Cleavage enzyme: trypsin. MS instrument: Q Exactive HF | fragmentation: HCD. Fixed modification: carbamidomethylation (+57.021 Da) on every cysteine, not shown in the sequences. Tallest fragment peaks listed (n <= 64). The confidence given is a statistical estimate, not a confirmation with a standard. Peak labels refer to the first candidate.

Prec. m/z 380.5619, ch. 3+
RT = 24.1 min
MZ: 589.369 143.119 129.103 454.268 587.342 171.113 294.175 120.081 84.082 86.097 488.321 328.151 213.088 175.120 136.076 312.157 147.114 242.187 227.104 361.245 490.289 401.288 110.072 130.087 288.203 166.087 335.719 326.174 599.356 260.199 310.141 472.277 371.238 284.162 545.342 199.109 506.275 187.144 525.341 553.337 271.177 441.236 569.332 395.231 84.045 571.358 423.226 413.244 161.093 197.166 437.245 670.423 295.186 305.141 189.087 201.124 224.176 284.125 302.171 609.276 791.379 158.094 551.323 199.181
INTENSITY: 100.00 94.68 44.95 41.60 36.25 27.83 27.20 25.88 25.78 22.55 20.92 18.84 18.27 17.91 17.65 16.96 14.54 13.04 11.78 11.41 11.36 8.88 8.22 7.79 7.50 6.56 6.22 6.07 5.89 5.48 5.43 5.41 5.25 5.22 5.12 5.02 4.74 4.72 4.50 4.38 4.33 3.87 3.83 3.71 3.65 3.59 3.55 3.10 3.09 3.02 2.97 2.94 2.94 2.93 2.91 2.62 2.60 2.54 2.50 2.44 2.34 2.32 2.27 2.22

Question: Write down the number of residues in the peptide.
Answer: Residues: 10.

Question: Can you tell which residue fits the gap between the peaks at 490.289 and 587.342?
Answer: Here the gap is 97.053, a match for proline (P) with its residue mass of 97.053.

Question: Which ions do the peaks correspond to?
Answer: 147.114 y1 +K; 260.199 y2 +L; 361.245 y3 +T; 490.289 y4 +E; 587.342 y5 +P; 294.175 y5²⁺; 242.187 b2 +KL; 454.268 b4 +PD; 553.337 b5 +V; 129.103 y1-H2O; 130.087 y1-NH3; 472.277 y4-H2O; 569.332 y5-H2O; 441.236 y8-NH3²⁺; 224.176 b2-H2O; 437.245 b4-NH3; 525.341 a5; 310.141 internal PET-H2O; 312.157 internal PDV; 326.174 internal LPD; 328.151 internal PET; 84.045 immonium E-H2O; 84.082 immonium K-NH3; 86.097 immonium L/I

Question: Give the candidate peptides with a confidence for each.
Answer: KLPDVPETLK - confident

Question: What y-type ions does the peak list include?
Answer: y1, y2, y3, y4 and y5.

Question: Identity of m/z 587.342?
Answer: m/z 587.342, ion y5, the last 5 residues (PETLK), charge 1+.

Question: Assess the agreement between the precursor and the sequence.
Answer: The computed m/z is 380.5605; the error is therefore +3.6 ppm.